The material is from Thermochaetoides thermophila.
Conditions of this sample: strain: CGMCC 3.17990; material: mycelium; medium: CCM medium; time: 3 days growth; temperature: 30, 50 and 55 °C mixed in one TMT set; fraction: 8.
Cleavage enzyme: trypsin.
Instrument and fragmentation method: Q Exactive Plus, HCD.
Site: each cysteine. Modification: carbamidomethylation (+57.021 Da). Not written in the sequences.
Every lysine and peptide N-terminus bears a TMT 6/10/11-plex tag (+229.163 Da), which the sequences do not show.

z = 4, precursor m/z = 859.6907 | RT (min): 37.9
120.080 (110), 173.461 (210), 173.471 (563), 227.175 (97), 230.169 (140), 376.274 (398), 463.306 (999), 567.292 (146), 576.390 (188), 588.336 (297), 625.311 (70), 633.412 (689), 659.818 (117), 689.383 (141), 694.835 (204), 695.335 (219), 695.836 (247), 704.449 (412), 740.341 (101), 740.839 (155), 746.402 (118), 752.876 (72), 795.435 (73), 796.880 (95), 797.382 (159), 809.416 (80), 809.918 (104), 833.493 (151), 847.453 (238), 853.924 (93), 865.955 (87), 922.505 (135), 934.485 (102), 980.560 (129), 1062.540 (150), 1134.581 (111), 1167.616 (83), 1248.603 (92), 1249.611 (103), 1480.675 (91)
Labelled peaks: y1 +K = 376.274; y2 +S = 463.306; y3 +I = 576.390; y4 +G = 633.412; y5 +A = 704.449; y6 +E = 833.493; y7 +F = 980.560; y13²⁺ = 752.876; y14²⁺ +I = 809.416; y15²⁺ +I = 865.955; y16²⁺ +L = 922.505; b3 +NMI = 588.336; b4 +T = 689.383; b5 +G = 746.402; b6 +T = 847.453; b7 +S = 934.485; b8 +Q = 1062.540; b10 +AD = 1248.603; int IL = 227.175; immonium F = 120.080; tag ion = 230.169; y14²⁺ 13C = 809.918; b10 13C = 1249.611
Rank 1: NMITGTSQADCAILIIASGTGEFEAGISK, carrying a sodium ion in place of a proton (+21.982 Da) at an undetermined site
How sure: 90%
Protein match: Elongation factor 1-alpha (CTHT_0012210, G0S136); Protein positions: 102-130; Precursor neutral mass: 3434.734 Da